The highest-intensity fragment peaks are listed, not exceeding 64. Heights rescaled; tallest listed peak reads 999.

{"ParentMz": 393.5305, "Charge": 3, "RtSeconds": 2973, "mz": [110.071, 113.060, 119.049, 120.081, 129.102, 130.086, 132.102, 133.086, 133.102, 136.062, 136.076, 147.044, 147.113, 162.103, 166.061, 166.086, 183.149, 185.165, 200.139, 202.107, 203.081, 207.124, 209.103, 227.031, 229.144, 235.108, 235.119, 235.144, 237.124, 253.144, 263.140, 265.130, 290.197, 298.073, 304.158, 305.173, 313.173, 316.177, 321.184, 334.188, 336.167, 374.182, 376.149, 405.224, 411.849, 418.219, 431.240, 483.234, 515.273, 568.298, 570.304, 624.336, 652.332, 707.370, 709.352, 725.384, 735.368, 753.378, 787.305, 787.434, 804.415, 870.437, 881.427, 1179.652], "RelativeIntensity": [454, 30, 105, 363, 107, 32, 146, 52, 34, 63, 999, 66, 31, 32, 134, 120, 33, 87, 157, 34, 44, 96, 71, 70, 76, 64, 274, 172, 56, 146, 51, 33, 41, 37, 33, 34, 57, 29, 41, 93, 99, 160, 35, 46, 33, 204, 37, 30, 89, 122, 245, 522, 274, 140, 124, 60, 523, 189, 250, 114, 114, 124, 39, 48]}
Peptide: RFNPHTYMI
ID confidence: 99%
Could also be: none
Matched intensity: 53%
Cleavages seen: 6 of 8
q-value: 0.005
From protein: DDB1- and CUL4-associated factor 5 (DCAF5, Q96JK2)
Location: 340-348
Taxon: Homo sapiens
Neutral mass: 1177.570 Da
What each peak is: immonium H 110.07, immonium F 120.08, y1 132.10, immonium Y 136.08, internal PH-28 207.12, internal PH 235.12, y2 263.14, internal PHT 336.17, b3 418.22, b4 515.27, a5 624.34, b5 652.33, a6 725.38, b6-18 735.37, b6 753.38

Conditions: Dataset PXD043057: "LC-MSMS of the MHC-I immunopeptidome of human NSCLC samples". Source species: Homo sapiens. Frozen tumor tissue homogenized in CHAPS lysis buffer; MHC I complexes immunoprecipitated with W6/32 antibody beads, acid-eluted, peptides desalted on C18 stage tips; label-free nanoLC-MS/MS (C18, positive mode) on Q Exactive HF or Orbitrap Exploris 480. Sample conditions: material: lung tumor tissue; clinical group: non-small cell lung carcinoma; extract: MHC class I immunoprecipitation (W6/32), eluted peptides. Which protease was used? None; the peptides were measured undigested.